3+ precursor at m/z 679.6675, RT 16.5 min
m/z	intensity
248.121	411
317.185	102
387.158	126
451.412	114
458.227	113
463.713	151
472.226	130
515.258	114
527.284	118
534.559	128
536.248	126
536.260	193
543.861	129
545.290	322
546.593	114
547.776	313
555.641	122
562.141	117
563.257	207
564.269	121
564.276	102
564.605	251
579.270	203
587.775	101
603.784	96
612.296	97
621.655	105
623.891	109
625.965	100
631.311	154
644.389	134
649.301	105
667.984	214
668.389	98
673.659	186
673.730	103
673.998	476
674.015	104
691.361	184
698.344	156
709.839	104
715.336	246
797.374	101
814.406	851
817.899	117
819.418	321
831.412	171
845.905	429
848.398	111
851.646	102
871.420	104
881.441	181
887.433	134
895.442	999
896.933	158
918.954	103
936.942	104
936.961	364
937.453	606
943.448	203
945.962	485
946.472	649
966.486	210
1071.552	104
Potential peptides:
1. SNNAKEAVEQFQKTDVTQ | 99%
Modifications: none | Theoretical neutral mass: 2035.9811 Da | Mass error: -0.2 ppm | Matched intensity: 60% | Backbone bonds with an ion: 11 of 17 | Protein's organism: Mus musculus | Precursor neutral mass: 2035.981 Da | Residues the ladder does not order: S1-A4, E6-A7, K13-D15
Peaks accounted for: 248.121 (y2), 691.361 (y6), 819.418 (y7), 966.486 (y8), 547.776 (y9^2), 612.296 (y10^2), 387.158 (b4), 515.258 (b5), 715.336 (b7), 814.406 (b8), 943.448 (b9), 472.226 (b9^2), 536.260 (b10^2), 845.905 (b15^2), 895.442 (b16^2), 945.962 (b17^2), 603.784 (y10-17^2), 797.374 (b8-17), 463.713 (b9-17^2), 936.961 (b17-18^2), 937.453 (b17-17^2), 673.659 (parent-18^3), 673.998 (parent-17^3), 946.472 (b17^2 M+1)

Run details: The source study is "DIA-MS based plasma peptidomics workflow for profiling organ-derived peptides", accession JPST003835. The sample derives from Mus musculus. Sample details: material: kidney; extract: endogenous peptide extract. Proteolytic digestion was not part of the sample preparation. The instrument used was timsTOF HT.